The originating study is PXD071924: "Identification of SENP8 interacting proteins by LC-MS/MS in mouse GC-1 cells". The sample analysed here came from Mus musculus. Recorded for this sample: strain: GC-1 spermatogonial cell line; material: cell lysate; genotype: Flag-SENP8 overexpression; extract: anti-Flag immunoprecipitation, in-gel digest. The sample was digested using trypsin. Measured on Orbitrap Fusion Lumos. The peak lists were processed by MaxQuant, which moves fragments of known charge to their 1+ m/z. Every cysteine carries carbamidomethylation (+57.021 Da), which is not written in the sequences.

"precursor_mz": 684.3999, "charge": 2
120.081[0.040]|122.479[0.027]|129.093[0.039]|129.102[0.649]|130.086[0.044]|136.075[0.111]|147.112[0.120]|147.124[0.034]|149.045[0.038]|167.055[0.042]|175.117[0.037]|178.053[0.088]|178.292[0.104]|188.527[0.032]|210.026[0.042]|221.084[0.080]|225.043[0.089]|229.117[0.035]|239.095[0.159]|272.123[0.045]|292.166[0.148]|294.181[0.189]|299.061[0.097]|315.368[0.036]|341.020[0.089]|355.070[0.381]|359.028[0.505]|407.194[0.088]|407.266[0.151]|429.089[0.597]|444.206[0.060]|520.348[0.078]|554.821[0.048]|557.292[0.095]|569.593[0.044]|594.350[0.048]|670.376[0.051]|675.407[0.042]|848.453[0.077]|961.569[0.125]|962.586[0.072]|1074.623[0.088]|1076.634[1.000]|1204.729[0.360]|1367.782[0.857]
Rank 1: YKDTNLLILFK
Confidence in the match: almost certain
Elemental formula: C66H106N14O17
Matched intensity: 45%
Bonds covered: 7 of 10
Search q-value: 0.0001
Observed mass: 1366.785 Da
Fragment matches:
y(1) 147.112
y(2) 294.181
y(3) 407.266
y(4) 520.348
y(9) 1076.634
y(10) 1204.729
b(2) 292.166
b(3) 407.194
b(7) 848.453
b(9) 1074.623
y(1)-18 129.102
y(1)-17 130.086
y(10)-17^2+ 594.350
internal DTNL 444.206
imm F 120.081
imm Y 136.075